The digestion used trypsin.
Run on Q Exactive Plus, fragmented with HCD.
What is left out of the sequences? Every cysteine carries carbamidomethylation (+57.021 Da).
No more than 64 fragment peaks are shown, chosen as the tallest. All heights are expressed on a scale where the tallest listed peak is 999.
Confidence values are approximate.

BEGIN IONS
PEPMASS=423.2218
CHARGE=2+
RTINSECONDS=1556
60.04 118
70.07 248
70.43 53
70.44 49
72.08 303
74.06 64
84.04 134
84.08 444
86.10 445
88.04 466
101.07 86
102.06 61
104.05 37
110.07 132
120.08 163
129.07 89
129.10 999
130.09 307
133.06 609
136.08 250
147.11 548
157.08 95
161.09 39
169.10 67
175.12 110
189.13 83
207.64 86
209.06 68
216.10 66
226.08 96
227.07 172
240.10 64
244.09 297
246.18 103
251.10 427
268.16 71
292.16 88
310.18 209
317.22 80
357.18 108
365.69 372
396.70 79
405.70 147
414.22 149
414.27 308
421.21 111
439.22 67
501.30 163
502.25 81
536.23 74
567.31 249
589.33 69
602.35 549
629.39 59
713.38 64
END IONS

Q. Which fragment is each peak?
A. 147.11 = y1 +K | 246.18 = y2 +V | 317.22 = y3 +A | 414.27 = y4 +P | 207.64 = y4^2+ | 501.30 = y5 +S | 602.35 = y6 +T | 244.09 = b2 +DQ | 129.10 = y1-H2O | 130.09 = y1-NH3 | 713.38 = y7-NH3 | 226.08 = b2-H2O | 227.07 = b2-NH3 | 88.04 = a1 | 216.10 = a2 | 414.22 = precursor-H2O^2+ | 268.16 = int. PAV | 357.18 = int. TSPA | 60.04 = Imm-S | 70.07 = Imm-P | 72.08 = Imm-V | 74.06 = Imm-T | 84.04 = Imm-Q-NH3 | 84.08 = Imm-K-NH3 | 101.07 = Imm-Q

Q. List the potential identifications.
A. DQTSPAVK 0.99